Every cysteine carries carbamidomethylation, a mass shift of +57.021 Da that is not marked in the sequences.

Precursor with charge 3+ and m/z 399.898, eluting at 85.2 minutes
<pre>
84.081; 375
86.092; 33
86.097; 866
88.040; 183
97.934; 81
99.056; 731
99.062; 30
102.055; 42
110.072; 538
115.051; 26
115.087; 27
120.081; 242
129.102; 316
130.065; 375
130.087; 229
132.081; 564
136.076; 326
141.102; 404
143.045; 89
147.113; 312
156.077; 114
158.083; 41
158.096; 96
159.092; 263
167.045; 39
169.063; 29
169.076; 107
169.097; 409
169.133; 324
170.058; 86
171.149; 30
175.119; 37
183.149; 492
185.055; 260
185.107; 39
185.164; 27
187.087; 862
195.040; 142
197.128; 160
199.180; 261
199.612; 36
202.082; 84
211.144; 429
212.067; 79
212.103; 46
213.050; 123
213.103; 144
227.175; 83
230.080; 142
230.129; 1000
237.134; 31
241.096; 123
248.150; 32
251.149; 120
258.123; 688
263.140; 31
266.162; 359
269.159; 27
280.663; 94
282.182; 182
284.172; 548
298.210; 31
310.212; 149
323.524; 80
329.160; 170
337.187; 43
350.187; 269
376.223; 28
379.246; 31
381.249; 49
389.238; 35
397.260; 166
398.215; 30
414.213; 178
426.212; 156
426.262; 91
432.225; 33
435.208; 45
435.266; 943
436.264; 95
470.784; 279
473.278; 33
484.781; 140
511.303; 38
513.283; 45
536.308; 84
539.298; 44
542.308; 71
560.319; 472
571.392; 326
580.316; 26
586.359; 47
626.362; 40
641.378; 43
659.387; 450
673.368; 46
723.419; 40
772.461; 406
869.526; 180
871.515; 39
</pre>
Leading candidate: AWAPLVYLHK - 0.99
Calculated mass: 1196.6706 Da | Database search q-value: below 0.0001 | Protein: Peptidoglycan binding-like domain-containing protein (NEMVEDRAFT_v1g214361, A7SM14) | Precursor neutral mass: 1196.672 Da | Order not fixed by the main ion series: A1-W2
Marked peaks: 84.08 is Imm-K-NH3 | 86.10 is Imm-L/I | 110.07 is Imm-H | 129.10 is y_1-H2O | 130.09 is y_1-NH3 | 136.08 is Imm-Y | 141.10 is AP-CO internal | 147.11 is y_1 | 159.09 is Imm-W | 169.10 is AP internal | 183.15 is PL-CO internal | 211.14 is PL internal | 230.13 is a_2 | 251.15 is LH internal | 258.12 is b_2 | 263.14 is VY internal | 266.16 is y_2-H2O | 280.66 is y_4 2+ | 282.18 is APL internal | 284.17 is y_2 | 310.21 is PLV internal | 329.16 is b_3 | 376.22 is LVY internal | 379.25 is y_3-H2O | 381.25 is APLV internal | 397.26 is y_3 | 398.22 is a_4 | 414.21 is YLH internal | 426.21 is b_4 | 435.27 is y_7 2+ | 470.78 is y_8 2+ | 473.28 is PLVY internal | 511.30 is a_5 | 513.28 is VYLH internal | 539.30 is b_5 | 542.31 is y_4-H2O | 560.32 is y_4 | 586.36 is PLVYL internal | 659.39 is y_5 | 723.42 is PLVYLH internal | 869.53 is y_7

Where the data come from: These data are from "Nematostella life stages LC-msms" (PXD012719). Sample organism: Nematostella vectensis. Cleavage enzyme: trypsin. Mass spectrometer: Q Exactive. Fragmentation method: HCD.